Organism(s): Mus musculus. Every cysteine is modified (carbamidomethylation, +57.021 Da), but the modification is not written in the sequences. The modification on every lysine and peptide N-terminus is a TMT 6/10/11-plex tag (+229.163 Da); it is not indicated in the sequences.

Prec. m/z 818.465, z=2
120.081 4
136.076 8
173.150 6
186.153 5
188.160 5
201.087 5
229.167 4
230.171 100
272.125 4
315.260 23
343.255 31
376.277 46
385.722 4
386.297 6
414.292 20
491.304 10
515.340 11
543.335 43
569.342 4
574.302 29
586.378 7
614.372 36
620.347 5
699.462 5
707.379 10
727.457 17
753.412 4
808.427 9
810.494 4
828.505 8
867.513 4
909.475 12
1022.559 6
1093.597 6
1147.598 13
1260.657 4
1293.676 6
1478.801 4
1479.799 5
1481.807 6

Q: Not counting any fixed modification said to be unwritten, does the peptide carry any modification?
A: Yes, it has deamidation on N4.

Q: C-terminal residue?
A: Lysine, symbol K.

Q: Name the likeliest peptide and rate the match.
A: IRIN(deam)TTSDEK [probable, 85%] or another sequence or form [outside chance, 15%]

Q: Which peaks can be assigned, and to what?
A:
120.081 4 n/a
136.076 8 n/a
173.150 6 n/a
186.153 5 n/a
188.160 5 n/a
201.087 5 n/a
229.167 4 n/a
230.171 100 whole tag
272.125 4 n/a
315.260 23 a1+
343.255 31 b1+
376.277 46 y1+
385.722 4 n/a
386.297 6 n/a
414.292 20 n/a
491.304 10 n/a
515.340 11 n/a
543.335 43 n/a
569.342 4 n/a
574.302 29 n/a
586.378 7 n/a
614.372 36 n/a
620.347 5 y3+
699.462 5 n/a
707.379 10 y4+
727.457 17 n/a
753.412 4 n/a
808.427 9 y5+
810.494 4 n/a
828.505 8 n/a
867.513 4 n/a
909.475 12 y6+
1022.559 6 n/a
1093.597 6 n/a
1147.598 13 n/a
1260.657 4 b9+
1293.676 6 y9+
1478.801 4 n/a
1479.799 5 n/a
1481.807 6 n/a

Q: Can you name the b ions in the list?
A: b1 and b9.

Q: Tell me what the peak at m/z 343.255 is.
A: Assignment for m/z 343.255: b1+, i.e. the first residue (I), charge 1+.

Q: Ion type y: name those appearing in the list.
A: y1, y3, y4, y5, y6 and y9.

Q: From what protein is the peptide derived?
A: Disintegrin and metalloproteinase domain-containing protein 10 (Adam10, O35598), residues 276 to 285.